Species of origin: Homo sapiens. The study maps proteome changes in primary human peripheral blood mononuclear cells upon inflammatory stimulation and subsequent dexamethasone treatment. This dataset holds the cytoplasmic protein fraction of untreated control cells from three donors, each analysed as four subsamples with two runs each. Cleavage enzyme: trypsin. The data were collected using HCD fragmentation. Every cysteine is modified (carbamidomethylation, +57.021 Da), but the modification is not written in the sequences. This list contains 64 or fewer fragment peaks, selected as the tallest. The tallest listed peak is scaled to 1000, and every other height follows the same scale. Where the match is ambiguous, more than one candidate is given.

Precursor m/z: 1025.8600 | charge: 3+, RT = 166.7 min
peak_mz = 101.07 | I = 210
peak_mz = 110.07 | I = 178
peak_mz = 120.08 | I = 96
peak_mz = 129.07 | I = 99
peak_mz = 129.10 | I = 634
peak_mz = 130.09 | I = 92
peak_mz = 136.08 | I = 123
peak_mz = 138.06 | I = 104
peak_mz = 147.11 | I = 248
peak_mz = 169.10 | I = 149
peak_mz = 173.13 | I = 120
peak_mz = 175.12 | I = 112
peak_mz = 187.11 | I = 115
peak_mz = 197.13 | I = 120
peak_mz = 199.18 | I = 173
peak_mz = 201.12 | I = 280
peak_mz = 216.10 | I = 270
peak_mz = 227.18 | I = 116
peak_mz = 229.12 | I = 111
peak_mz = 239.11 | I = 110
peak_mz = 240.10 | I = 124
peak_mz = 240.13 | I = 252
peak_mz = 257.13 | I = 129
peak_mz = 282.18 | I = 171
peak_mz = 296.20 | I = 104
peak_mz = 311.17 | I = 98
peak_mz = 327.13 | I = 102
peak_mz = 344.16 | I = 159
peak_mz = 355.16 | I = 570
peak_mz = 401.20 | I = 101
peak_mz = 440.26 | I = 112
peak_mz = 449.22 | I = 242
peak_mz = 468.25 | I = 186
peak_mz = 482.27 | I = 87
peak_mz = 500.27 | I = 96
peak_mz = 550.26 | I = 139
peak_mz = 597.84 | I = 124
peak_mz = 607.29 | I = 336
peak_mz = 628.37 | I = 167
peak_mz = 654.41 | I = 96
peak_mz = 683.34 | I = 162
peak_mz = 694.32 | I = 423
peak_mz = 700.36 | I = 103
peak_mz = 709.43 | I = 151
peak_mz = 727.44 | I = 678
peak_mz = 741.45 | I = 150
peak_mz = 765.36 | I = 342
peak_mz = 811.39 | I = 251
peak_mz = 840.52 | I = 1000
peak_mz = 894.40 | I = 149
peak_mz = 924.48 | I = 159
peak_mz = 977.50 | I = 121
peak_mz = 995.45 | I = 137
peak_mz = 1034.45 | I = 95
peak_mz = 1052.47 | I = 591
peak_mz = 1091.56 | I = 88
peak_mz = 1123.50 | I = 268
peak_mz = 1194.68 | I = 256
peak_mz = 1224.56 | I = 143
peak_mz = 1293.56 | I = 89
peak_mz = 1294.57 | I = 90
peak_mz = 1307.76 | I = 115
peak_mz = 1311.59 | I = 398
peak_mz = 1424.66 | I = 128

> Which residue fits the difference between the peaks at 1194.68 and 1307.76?
The spacing of 113.08 matches leucine or isoleucine (L/I), whose residue mass is 113.08.

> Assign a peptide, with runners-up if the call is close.
VSLAEKVIPAADLSEQISTAGTEASGTGNMK 90%; alternatively VSLAEKVIPAADLSQQISTAGTEASGTGNMK isolated at M+1 10%

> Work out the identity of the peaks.
imm. Q 101.07, int. AG 129.07, y1-H2O 129.10, y1-NH3 130.09, y1 147.11, b2-H2O 169.10, int. SL-CO 173.13, b2 187.11, int. SL 201.12, int. ASG 216.10, int. DL 229.12, int. PAA 240.13, b3-H2O 282.18, int. PAAD 355.16, int. SLAE 401.20, y4 449.22, int. PAADL 468.25, b5-H2O 482.27, b5 500.27, y5 550.26, b12^2 597.84, y6 607.29, b6 628.37, y7 694.32, b7-H2O 709.43, b7 727.44, y8 765.36, b8 840.52, y9 894.40, y10 995.45, y11-H2O 1034.45, y11 1052.47, y12 1123.50, b12 1194.68, y13 1224.56, y14-H2O 1293.56, y14-NH3 1294.57, b13 1307.76, y14 1311.59, y15 1424.66

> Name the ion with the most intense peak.
m/z 840.52 is due to b8, that is, the first 8 residues (VSLAEKVI), charge 1+.